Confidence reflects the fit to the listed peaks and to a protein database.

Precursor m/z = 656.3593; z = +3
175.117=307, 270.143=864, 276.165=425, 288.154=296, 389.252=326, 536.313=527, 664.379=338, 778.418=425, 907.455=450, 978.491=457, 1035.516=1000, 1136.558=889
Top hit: TSVLFGLLTGAENQFITR [99%]
Modified residues: none | Formula: C89H143N23O27 | Theoretical neutral mass: 1966.0524 Da | Precursor mass error: +1.9 ppm | Share of listed intensity explained: 100% | Bond coverage: 11 of 17 | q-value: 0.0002 | From protein: Conserved oligomeric Golgi complex subunit 1 (cog1.S, A0A1L8EM47) | Position in protein: 867-884 | Species: Xenopus laevis
Peaks accounted for: 175.117: y1, 270.143: b3-18, 276.165: y2, 288.154: b3, 389.252: y3, 536.313: y4, 664.379: y5, 778.418: y6, 907.455: y7, 978.491: y8, 1035.516: y9, 1136.558: y10

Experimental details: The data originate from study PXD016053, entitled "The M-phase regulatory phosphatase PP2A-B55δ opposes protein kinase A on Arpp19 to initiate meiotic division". The biological source of the sample is Xenopus laevis. Proteins trypsin-digested overnight, desalted on ZipTip C18; nanoLC (50 cm PepMap C18, 98 min gradient) on Q Exactive Plus, full scan 70,000 resolution, HCD Top20 data-dependent MS/MS. For digestion, trypsin was used. Data were collected on Q Exactive Plus.